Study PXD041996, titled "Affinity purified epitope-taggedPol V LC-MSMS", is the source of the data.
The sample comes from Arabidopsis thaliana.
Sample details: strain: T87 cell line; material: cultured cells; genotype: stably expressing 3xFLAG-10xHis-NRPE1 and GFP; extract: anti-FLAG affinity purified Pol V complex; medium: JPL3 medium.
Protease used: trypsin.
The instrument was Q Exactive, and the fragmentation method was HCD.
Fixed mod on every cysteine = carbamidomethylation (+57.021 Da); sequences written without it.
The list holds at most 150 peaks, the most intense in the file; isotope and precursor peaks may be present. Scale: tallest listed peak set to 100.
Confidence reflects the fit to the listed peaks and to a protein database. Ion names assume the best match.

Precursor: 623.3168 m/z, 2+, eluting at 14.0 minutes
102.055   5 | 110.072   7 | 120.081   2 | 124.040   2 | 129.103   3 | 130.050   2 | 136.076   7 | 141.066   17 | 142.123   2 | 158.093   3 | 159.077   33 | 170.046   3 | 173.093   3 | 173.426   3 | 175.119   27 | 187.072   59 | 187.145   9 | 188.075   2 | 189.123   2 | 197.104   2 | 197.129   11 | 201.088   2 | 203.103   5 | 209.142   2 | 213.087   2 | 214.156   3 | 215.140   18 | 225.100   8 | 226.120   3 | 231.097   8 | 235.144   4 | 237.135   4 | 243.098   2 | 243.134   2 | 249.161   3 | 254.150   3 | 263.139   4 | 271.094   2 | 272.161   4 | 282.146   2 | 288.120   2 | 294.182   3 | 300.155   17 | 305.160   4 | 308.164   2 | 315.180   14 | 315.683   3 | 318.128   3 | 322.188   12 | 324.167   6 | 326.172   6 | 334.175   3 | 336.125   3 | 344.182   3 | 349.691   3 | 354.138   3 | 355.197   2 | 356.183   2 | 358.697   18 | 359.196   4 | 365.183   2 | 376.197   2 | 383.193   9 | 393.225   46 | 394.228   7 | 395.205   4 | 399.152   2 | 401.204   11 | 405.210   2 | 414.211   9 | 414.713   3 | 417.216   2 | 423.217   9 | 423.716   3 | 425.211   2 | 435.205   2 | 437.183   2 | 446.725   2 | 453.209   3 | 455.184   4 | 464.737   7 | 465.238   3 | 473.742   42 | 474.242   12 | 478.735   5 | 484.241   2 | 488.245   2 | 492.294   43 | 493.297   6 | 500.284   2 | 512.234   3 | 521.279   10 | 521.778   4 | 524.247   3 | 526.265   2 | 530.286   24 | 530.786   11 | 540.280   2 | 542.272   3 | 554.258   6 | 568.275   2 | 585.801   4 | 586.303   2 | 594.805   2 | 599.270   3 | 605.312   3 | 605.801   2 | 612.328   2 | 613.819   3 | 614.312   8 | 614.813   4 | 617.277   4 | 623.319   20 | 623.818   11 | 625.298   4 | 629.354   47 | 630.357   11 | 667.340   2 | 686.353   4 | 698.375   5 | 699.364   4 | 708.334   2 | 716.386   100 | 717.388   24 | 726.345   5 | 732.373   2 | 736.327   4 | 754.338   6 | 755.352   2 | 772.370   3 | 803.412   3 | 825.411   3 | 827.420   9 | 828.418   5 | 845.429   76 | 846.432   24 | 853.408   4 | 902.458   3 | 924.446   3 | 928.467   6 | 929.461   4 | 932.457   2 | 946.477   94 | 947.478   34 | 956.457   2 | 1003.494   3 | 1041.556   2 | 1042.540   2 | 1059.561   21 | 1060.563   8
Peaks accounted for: 175.119 y1+ +R, 322.188 y2+ +F, 393.225 y3+ +A, 492.294 y4+ +V, 629.354 y5+ +H, 315.180 y5++, 716.386 y6+ +S, 358.697 y6++, 845.429 y7+ +E, 423.217 y7++, 946.477 y8+ +T, 473.742 y8++, 1059.561 y9+ +L, 530.286 y9++, 594.805 y10++ +E, 187.072 b2+ +GE, 300.155 b3+ +L, 401.204 b4+ +T, 617.277 b6+ +ES, 754.338 b7+ +H, 853.408 b8+ +V, 924.446 b9+ +A, 158.093 y1-NH3+, 305.160 y2-NH3+, 376.197 y3-NH3+, 612.328 y5-NH3+, 698.375 y6-H2O+, 699.364 y6-NH3+, 349.691 y6-H2O++, 827.420 y7-H2O+, 414.211 y7-H2O++, 928.467 y8-H2O+, 464.737 y8-H2O++, 1041.556 y9-H2O+, 1042.540 y9-NH3+, 521.279 y9-H2O++, 585.801 y10-H2O++, 282.146 b3-H2O+, 383.193 b4-H2O+, 512.234 b5-H2O+, 599.270 b6-H2O+, 736.327 b7-H2O+, 159.077 a2+, 272.161 a3+, 726.345 a7+, 825.411 a8+, 614.312 prec-H2O++, 623.319 prec++, 187.145 LT-CO internal, 197.104 SH-CO internal, 197.129 LT-H2O internal, 203.103 TE-CO internal, 209.142 HV-CO internal, 213.087 TE-H2O internal, 215.140 LT internal, 225.100 SH internal, 231.097 TE internal, 237.135 HV internal, 243.134 EL internal, 318.128 TES internal, 324.167 SHV internal, 326.172 ELT-H2O internal, 344.182 ELT internal, 395.205 SHVA internal, 453.209 ESHV internal, 102.055 Imm-E, 110.072 Imm-H, 120.081 Imm-F, 188.075 b2+ iso1, 315.683 y5++ iso1, 359.196 y6++ iso1, 394.228 y3+ iso1, 414.713 y7-H2O++ iso1, 423.716 y7++ iso1, 465.238 y8-H2O++ iso1, 474.242 y8++ iso1, 493.297 y4+ iso1, 521.778 y9-H2O++ iso1, 530.786 y9++ iso1, 586.303 y10-H2O++ iso1, 614.813 prec-H2O++ iso1, 623.818 prec++ iso1, 630.357 y5+ iso1, 717.388 y6+ iso1, 828.418 y7-H2O+ iso1, 846.432 y7+ iso1, 947.478 y8+ iso1, 1060.563 y9+ iso1
Peptide matches:
* GELTESHVAFR | very high, 99%
Elemental formula: C54H84N16O18; Monoisotopic mass: 1244.6149 Da; Order not fixed by the main ion series: none